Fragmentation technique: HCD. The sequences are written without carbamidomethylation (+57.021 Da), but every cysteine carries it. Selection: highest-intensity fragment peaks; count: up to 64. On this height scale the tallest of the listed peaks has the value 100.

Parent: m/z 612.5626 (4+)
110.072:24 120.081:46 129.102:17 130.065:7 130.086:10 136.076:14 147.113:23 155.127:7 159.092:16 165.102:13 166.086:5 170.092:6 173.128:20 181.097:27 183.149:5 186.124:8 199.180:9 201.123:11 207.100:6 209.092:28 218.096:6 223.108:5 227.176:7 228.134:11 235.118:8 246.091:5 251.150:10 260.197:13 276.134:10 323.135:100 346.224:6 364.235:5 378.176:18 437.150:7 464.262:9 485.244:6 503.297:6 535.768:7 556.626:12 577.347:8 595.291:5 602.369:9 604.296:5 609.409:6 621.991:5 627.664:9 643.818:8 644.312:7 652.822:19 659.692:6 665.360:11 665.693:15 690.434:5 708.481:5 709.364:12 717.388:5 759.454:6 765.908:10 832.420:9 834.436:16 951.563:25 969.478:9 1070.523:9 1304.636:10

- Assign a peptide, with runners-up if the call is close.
  [-17.0265]-QPNMLNVHLLPHTHDDVGWLK (0.99)

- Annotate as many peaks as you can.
  110.07 -> imm H; 129.10 -> y1-H2O+; 130.09 -> y1-NH3+; 147.11 -> y1+; 159.09 -> imm W; 181.10 -> a2+; 199.18 -> LL-CO internal; 209.09 -> b2+; 218.10 -> NM-CO internal; 227.18 -> LL internal; 228.13 -> LN internal; 235.12 -> PH internal; 246.09 -> NM internal; 251.15 -> HL internal; 260.20 -> y2+; 323.14 -> b3+; 364.24 -> HLL internal; 437.15 -> b4-NH3+; 464.26 -> LNVH internal; 485.24 -> y8++; 503.30 -> y4+; 535.77 -> y9++; 556.63 -> y14+++; 595.29 -> y10-H2O++; 602.37 -> y5+; 604.30 -> y10++; 627.66 -> y16+++; 643.82 -> y11-H2O++; 644.31 -> y11-NH3++; 652.82 -> y11++; 665.36 -> y17+++; 665.69 -> y17+++ iso1; 709.36 -> y12++; 717.39 -> y6+; 765.91 -> y13++; 832.42 -> y7+; 834.44 -> y14++; 969.48 -> y8+; 1070.52 -> y9+; 1304.64 -> y11+